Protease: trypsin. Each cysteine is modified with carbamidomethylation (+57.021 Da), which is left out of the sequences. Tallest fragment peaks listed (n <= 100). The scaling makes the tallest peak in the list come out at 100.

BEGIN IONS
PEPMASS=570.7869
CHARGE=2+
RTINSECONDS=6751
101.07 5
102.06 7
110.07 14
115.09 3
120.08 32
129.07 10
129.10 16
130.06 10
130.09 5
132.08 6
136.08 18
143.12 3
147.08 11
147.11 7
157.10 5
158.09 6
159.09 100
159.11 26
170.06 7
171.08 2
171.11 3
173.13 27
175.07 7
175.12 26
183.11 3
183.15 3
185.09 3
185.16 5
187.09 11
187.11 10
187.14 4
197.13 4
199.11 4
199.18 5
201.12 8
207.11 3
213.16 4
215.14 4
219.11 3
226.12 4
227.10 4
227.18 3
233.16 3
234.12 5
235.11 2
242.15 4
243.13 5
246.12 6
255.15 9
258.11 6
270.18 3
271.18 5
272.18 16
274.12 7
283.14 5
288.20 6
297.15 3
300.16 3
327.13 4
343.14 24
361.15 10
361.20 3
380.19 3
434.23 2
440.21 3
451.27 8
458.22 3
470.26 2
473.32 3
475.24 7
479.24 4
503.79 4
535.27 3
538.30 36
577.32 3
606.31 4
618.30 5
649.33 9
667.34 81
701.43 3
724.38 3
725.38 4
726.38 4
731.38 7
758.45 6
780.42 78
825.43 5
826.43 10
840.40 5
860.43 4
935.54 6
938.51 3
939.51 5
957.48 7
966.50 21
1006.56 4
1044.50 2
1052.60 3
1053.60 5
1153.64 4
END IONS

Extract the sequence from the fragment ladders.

For precursor m/z 570.7869 and charge 2+: neutral mass 1139.559 Da.

Take water plus a proton (19.018) as the start and read the y series from the C-terminus:
y1 175.12: +156.10 = R
y2 288.20: +113.08 = L/I
y3 451.27: +163.07 = Y
y4 538.30: +87.03 = S
y5 667.34: +129.04 = E
y6 780.42: +113.08 = L/I
y7 966.50: +186.08 = W
Intact peptide (MH+) less the final y ion: 174.07 = tentatively S + S

b series read N-terminus first; origin at a proton (1.007):
b2 175.07: +174.06 = tentatively S + S
b3 361.15: +186.08 = W

Sequence with mass gaps: <gap 174.06>WLESYLR. Leu and Ile weigh the same, so both are written L.

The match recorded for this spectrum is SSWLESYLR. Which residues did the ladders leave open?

174.06 Da is SS, whose residues add up to 174.064.
Total: 1139.561 Da calculated, 1139.559 Da from the precursor.

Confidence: very high
Explained peaks:
mz,ion
102.06,imm(E)
136.08,imm(Y)
147.08,a_2
158.09,y_1-NH3
159.09,imm(W)
175.07,b_2
175.12,y_1
215.14,internal-LE-CO
243.13,internal-LE
246.12,internal-SW-CO
271.18,y_2-NH3
274.12,internal-SW
288.20,y_2
343.14,b_3-H2O
361.15,b_3
451.27,y_3
475.24,y_7-NH3(2+)
538.30,y_4
649.33,y_5-H2O
667.34,y_5
780.42,y_6
966.50,y_7